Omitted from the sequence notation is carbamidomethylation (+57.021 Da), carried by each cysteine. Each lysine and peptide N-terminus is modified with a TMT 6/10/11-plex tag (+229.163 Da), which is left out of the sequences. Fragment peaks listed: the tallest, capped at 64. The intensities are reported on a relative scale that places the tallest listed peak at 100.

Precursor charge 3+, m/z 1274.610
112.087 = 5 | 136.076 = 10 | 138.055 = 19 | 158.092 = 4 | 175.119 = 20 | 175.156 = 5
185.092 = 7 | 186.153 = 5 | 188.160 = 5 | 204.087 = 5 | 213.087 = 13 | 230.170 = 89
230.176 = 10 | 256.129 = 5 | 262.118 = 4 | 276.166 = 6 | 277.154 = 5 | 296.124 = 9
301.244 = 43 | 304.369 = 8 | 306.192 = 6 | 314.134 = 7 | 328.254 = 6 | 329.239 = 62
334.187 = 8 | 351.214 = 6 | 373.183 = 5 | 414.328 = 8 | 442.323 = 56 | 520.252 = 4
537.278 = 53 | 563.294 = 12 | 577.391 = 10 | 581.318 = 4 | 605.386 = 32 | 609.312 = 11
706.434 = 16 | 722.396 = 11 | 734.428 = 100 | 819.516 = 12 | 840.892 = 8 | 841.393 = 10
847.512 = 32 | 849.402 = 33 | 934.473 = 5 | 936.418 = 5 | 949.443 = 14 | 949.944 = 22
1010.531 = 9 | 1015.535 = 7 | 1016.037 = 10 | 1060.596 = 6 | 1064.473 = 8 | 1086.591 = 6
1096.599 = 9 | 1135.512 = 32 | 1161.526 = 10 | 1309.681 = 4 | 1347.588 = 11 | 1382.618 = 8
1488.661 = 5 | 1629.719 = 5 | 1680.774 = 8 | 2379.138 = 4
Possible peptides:
#1 VLYEIPDTYAQTEGDAEPPRPDAGGPNSDFNTR (very likely, 90%)
Elemental formula: C163[13C]4H250N43[15N]O59; Theoretical neutral mass: 3820.8019 Da; Explained intensity: 79%; Backbone bonds with an ion: 13 of 32; Taxon: Homo sapiens; Observed mass: 3820.808 Da; Order taken from the database: P6-D15, A16-E17, P18-R20, P21-D22, G24-D29, F30-N31
Interpreted peaks:
112.087 = 5 (Imm-R-NH3) | 136.076 = 10 (Imm-Y) | 138.055 = 19 (unassigned) | 158.092 = 4 (y1-NH3) | 175.119 = 20 (y1) | 175.156 = 5 (unassigned)
185.092 = 7 (PD-CO internal) | 186.153 = 5 (unassigned) | 188.160 = 5 (unassigned) | 204.087 = 5 (unassigned) | 213.087 = 13 (PD internal) | 230.170 = 89 (whole tag)
230.176 = 10 (unassigned) | 256.129 = 5 (unassigned) | 262.118 = 4 (FN internal) | 276.166 = 6 (y2) | 277.154 = 5 (LY internal) | 296.124 = 9 (PDT-H2O internal)
301.244 = 43 (a1) | 304.369 = 8 (unassigned) | 306.192 = 6 (unassigned) | 314.134 = 7 (PDT internal) | 328.254 = 6 (unassigned) | 329.239 = 62 (b1)
334.187 = 8 (unassigned) | 351.214 = 6 (PPR internal) | 373.183 = 5 (y3-NH3) | 414.328 = 8 (a2) | 442.323 = 56 (b2) | 520.252 = 4 (y4-NH3)
537.278 = 53 (y4) | 563.294 = 12 (PPRPD internal) | 577.391 = 10 (a3) | 581.318 = 4 (unassigned) | 605.386 = 32 (b3) | 609.312 = 11 (unassigned)
706.434 = 16 (a4) | 722.396 = 11 (unassigned) | 734.428 = 100 (b4) | 819.516 = 12 (a5) | 840.892 = 8 (y16-NH3²⁺) | 841.393 = 10 (y16-NH3²⁺ M+1)
847.512 = 32 (b5) | 849.402 = 33 (y16²⁺) | 934.473 = 5 (unassigned) | 936.418 = 5 (unassigned) | 949.443 = 14 (y18²⁺) | 949.944 = 22 (y18²⁺ M+1)
1010.531 = 9 (unassigned) | 1015.535 = 7 (unassigned) | 1016.037 = 10 (unassigned) | 1060.596 = 6 (unassigned) | 1064.473 = 8 (y10) | 1086.591 = 6 (unassigned)
1096.599 = 9 (unassigned) | 1135.512 = 32 (y11) | 1161.526 = 10 (unassigned) | 1309.681 = 4 (unassigned) | 1347.588 = 11 (y13) | 1382.618 = 8 (unassigned)
1488.661 = 5 (unassigned) | 1629.719 = 5 (unassigned) | 1680.774 = 8 (y16-NH3) | 2379.138 = 4 (unassigned)

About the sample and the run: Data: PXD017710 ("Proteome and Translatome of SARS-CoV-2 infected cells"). The biological material was derived from Homo sapiens. Sample details: run type: fraction series; material: cells; fraction: 2. Protease used: trypsin. The instrument was Q Exactive HF, and the fragmentation method was HCD.